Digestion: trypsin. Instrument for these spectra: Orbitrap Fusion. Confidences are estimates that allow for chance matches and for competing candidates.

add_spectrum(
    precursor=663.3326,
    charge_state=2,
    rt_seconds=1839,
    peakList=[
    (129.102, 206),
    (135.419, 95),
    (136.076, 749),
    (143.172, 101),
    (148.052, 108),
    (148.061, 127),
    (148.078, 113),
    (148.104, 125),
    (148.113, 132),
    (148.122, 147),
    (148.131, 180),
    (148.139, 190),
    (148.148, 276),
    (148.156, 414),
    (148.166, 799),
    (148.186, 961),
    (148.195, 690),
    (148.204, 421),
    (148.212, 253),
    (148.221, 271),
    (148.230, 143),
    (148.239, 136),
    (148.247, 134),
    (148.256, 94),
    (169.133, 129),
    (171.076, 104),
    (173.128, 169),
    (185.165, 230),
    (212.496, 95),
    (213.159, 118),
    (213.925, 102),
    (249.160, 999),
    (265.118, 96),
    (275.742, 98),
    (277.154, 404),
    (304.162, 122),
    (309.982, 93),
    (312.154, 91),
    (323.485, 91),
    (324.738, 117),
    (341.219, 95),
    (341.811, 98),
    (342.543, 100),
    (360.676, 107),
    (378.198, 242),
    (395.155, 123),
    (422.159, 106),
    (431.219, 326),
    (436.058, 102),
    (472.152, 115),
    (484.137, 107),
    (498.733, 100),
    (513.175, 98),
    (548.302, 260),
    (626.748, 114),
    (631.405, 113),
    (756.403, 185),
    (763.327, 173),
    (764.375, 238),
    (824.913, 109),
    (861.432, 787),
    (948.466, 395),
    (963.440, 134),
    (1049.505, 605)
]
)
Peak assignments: y1-H2O at 129.102 | imm(Y) at 136.076 | a2 at 249.160 | b2 at 277.154 | b3 at 378.198 | y9++ at 431.219 | y6 at 548.302 | y8 at 764.375 | y9 at 861.432 | b9 at 948.466 | y11 at 1049.505
Possible sequences: {"LYTSPTDGLSGSK": "99%"}
Modifications: none
Calculated mass: 1324.6511 Da
Precursor mass error: -0.3 ppm
Bond coverage: 6 of 12
Precursor neutral mass: 1324.651 Da
Order not fixed by the main ion series: L1-Y2, T6-D7, G8-L9, S10-K13